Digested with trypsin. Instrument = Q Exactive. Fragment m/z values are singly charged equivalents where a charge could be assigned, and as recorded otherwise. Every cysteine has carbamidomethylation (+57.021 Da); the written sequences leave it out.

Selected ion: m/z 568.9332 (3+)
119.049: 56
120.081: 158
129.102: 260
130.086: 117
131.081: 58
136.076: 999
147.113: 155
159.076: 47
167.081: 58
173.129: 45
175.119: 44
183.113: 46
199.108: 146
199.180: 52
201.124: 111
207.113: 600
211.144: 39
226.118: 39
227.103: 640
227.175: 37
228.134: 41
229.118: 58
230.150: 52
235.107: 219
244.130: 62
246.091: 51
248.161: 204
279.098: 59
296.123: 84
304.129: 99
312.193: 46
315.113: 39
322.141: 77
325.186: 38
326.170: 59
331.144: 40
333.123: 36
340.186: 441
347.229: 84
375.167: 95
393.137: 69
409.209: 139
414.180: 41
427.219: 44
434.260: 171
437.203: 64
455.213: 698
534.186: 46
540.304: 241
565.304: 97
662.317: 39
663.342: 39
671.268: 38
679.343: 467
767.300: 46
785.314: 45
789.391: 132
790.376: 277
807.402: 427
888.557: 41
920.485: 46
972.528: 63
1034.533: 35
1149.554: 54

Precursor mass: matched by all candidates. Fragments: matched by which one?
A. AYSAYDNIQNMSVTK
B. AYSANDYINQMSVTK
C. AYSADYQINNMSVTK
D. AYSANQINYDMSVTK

The answer is A, AYSAYDNIQNMSVTK.

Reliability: 99%
Annotation:
ion	m/z
y1-H2O	129.10
y1-NH3	130.09
internal SA-CO	131.08
Imm-Y	136.08
y1	147.11
internal SA	159.08
internal VT-CO	173.13
internal VT-H2O	183.11
internal VT	201.12
a2	207.11
internal NI	228.13
y2-H2O	230.15
b2	235.11
internal NM	246.09
y2	248.16
internal YD	279.10
b3-H2O	304.13
internal NMS-H2O	315.11
b3	322.14
internal NMS	333.12
y3	347.23
b4-H2O	375.17
internal YDN	393.14
y4	434.26
y5	565.30
y6-NH3	662.32
b6	671.27
y6	679.34
b7-H2O	767.30
b7	785.31
y7-H2O	789.39
y7-NH3	790.38
y7	807.40
y8	920.49
y9	1034.53
y10	1149.55